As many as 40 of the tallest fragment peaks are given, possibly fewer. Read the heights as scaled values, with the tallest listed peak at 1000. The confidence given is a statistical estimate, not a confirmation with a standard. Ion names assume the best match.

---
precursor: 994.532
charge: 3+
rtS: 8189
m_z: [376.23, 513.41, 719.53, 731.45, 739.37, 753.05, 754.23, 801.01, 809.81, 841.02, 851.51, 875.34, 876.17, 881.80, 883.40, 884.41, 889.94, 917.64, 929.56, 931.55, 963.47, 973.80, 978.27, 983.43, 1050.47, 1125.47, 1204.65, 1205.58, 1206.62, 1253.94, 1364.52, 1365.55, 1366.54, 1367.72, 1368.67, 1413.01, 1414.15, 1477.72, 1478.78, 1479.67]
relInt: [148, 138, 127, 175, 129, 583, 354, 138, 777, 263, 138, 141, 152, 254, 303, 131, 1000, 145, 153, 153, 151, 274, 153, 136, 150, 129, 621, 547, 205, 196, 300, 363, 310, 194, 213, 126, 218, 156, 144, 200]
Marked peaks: y1 at 376.23 | y4 at 719.53 | y6 at 978.27 | y8 at 1204.65 | y9 at 1364.52 | y10 at 1477.72 | y10++ at 739.37 | y15++ at 1050.47 | b3 at 513.41 | b6 at 883.40 | b8 at 1125.47 | b11++ at 753.05 | b12++ at 809.81 | b13++ at 889.94 | b6 isotope at 884.41 | y8 isotope at 1205.58 | y10 isotope at 1478.78
Sequence: [TMT6plex]-AVIIQELENQHLC[Carbamidomethyl]PEQMLETK[TMT6plex]
Conf.: near certain
Elemental formula: C124[13C]8H219N31[15N]2O40S2; Calculated mass: 2980.5768 Da; Protein match: Thrombospondin type-1 domain-containing protein 7A (Thsd7a, Q69ZU6); Taxon: Mus musculus; Order taken from the database: A1-I3, I4-E6, L7-E8, N9-H11, P14-E15, Q16-M17, L18-T20

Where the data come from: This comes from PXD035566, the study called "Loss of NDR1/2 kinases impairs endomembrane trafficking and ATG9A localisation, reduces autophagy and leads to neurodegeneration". The sample was obtained from Mus musculus. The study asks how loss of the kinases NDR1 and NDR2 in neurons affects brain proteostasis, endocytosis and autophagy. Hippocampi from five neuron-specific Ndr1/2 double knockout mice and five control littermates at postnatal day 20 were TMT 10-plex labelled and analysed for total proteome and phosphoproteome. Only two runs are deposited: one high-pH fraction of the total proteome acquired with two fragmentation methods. Experimental condition: strain: C57BL/6J background; material: hippocampus; time: postnatal day 20; extract: total proteome (phospho-enrichment flow-through), high-pH reversed-phase fraction; tmt mix: 5 control and 5 Ndr1/2 double knockout hippocampi; fraction: high-pH fraction 4. Proteolytic enzyme: trypsin. The fragmentation method was CID, and the measurements were made on Orbitrap Eclipse. Fragment masses are of low resolution, good to about 0.5 m/z.